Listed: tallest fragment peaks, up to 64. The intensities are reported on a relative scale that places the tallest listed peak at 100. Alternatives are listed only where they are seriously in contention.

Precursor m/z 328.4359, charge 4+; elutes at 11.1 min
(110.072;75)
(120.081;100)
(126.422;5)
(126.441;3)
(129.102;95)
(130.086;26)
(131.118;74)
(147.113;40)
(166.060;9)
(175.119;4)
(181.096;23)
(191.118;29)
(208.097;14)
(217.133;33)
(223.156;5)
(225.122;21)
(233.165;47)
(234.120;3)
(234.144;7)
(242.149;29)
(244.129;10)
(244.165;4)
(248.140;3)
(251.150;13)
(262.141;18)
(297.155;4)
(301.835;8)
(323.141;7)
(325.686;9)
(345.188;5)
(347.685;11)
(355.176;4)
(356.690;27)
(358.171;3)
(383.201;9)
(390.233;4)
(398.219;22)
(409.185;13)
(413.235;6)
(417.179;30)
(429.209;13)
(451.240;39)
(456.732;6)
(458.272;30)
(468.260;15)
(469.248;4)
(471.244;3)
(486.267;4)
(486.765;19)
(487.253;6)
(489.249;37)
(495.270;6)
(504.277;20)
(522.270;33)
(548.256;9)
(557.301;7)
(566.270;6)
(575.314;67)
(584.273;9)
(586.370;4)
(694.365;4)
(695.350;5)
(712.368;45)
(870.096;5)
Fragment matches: 147.11 = y1 +K; 262.14 = y2 +D; 390.23 = y3 +K; 504.28 = y4 +N; 575.31 = y5 +A; 712.37 = y6 +H; 356.69 = y6++; 413.24 = y7++ +I; 486.77 = y8++ +F; 242.15 = b2 +LQ; 486.27 = b4 +PF; 129.10 = y1-H2O; 130.09 = y1-NH3; 244.13 = y2-H2O; 487.25 = y4-NH3; 557.30 = y5-H2O; 694.37 = y6-H2O; 695.35 = y6-NH3; 347.69 = y6-H2O++; 225.12 = b2-NH3; 468.26 = b4-H2O; 469.25 = b4-NH3; 458.27 = a4; 223.16 = internal IH-CO; 251.15 = internal IH; 358.17 = internal NKD; 398.22 = internal FIH; 429.21 = internal ANKD; 451.24 = internal HANK; 495.27 = internal PFIH; 110.07 = Imm-H; 120.08 = Imm-F
First choice: LQPFIHANKDK
Confidence in the match: very strong
Modifications: none | Error: +0.2 ppm | Share of listed intensity explained: 63% | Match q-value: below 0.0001 | Order not shown by the fragments: L1-Q2

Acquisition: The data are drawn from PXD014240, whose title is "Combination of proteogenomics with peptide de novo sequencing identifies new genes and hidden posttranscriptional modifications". Sampled organism(s): Sordaria macrospora. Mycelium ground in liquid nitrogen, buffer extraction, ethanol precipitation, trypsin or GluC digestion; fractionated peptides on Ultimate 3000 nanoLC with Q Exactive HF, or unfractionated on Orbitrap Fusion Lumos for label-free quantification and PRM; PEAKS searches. The sample: strain: R19027 (wild type); genotype: wild type; genome: PRJNA391581; material: mycelium; time: 7 days; medium: BMM liquid medium; method: trypsin digestion, pH 8. The protein sample was treated with trypsin for digestion.